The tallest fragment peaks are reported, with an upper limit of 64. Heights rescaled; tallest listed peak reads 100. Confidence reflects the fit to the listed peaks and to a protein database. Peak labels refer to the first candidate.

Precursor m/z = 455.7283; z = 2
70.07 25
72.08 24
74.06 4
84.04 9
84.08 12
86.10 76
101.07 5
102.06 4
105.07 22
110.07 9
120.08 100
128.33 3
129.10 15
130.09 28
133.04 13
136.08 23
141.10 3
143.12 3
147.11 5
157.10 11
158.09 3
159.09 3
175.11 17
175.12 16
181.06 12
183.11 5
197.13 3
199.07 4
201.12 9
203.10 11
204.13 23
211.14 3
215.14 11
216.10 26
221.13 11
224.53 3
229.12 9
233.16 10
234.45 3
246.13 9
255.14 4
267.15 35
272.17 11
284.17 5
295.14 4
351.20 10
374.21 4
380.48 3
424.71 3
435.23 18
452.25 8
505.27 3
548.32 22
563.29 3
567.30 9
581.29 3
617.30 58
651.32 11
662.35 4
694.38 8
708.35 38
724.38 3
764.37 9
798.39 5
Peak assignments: y1 +R = 175.12 | y2 +P = 272.17 | y3 +Y = 435.23 | y4 +L = 548.32 | y5 +C(+57.02) = 708.35 | b2 +TT = 203.10 | y1-NH3 = 158.09 | y2-NH3 = 255.14 | a1 = 74.06 | a2 = 175.11 | imm(P) = 70.07 | imm(L/I) = 86.10 | imm(C(cam)) = 133.04 | imm(Y) = 136.08
Assignment: TTC(+57.02)LYPR (near certain)
Formula: C39H63N11O12S
Calculated monoisotopic mass: 909.4378 Da
Mass error: +4.6 ppm
Intensity explained: 33%
Bonds covered: 5 of 6
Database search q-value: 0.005

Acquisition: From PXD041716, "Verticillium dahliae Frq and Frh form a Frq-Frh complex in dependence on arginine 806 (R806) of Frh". The specimen is from Verticillium dahliae JR2. Recorded for this sample: strain: JR2; material: mycelium; medium: simulated xylem medium; time: 2 days; extract: GFP pull-down eluate. The proteins were cleaved with trypsin. These spectra were measured on Q Exactive HF. Peaks come from MaxQuant's processed lists, in which most multiply charged fragments are given as 1+.